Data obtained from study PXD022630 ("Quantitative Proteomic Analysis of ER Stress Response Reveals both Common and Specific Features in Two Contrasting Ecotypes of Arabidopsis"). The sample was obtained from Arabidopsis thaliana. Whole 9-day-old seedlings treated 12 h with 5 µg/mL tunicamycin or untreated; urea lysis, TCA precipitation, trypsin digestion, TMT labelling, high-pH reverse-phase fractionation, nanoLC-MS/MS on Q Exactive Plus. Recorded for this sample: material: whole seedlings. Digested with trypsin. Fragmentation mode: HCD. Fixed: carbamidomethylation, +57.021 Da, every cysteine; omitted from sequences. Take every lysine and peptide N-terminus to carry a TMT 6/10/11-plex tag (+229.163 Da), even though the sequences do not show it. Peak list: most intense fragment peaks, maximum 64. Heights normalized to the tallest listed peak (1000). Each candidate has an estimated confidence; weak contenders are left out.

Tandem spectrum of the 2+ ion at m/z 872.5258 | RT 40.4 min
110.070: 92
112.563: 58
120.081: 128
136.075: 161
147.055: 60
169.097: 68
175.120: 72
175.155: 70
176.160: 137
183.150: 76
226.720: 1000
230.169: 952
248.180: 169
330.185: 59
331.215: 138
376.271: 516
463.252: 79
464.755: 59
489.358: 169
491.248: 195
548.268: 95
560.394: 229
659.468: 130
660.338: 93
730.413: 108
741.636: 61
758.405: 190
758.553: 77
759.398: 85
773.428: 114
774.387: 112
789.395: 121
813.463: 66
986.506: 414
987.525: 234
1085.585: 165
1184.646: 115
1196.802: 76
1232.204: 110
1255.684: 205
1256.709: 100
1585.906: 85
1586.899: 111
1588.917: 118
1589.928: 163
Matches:
* TCGPLLDVVAIK: 0.99
PTMs: only the fixed ones
Precursor error: +0.0 ppm
Intensity explained: 54%
Bonds covered: 9 of 11
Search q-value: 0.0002
Order taken from the database: P4-L5, L6-D7
Fragment ions: 230.169 whole tag, 331.215 b1, 376.271 y1, 463.252 a2, 489.358 y2, 491.248 b2, 548.268 b3, 560.394 y3, 659.468 y4, 730.413 a5, 758.405 b5, 759.398 b5 13C, 986.506 b7, 987.525 b7 13C, 1085.585 b8, 1184.646 b9, 1196.802 y9, 1255.684 b10